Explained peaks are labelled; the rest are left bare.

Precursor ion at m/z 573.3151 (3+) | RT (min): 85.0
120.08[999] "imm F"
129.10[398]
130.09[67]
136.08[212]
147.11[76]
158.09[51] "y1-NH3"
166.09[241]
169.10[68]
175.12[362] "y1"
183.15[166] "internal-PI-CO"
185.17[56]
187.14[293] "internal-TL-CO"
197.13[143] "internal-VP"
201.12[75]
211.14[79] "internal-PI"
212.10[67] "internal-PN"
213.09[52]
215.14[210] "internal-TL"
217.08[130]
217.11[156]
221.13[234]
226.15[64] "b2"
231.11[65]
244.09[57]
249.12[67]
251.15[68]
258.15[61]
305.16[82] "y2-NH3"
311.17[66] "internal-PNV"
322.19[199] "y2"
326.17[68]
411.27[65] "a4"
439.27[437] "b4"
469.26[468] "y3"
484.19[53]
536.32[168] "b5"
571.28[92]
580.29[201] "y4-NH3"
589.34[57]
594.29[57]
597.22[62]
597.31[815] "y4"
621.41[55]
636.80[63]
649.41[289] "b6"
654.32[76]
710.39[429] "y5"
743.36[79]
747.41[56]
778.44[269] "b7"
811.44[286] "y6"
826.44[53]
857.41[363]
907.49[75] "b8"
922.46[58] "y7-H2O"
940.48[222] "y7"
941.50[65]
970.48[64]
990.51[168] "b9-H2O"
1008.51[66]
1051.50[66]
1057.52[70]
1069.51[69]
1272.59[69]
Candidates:
  KPNVPIEETLQFFR (confidence 0.99)
Modified residues: none
Monoisotopic mass: 1716.9199 Da
Bonds covered: 11 of 13
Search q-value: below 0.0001
Protein: Uncharacterized protein (IGS65_004135, A0AAX1K4L5)

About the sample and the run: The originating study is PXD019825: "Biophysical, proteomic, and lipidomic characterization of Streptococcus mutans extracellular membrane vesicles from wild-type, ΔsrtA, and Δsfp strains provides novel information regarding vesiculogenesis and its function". The specimen is from Streptococcus mutans serotype C. Experimental condition: material: cytoplasmic membrane; medium: Terleckyj defined medium; genotype: srtA deletion. Digestion enzyme: trypsin. The measurements were made on Q Exactive HF.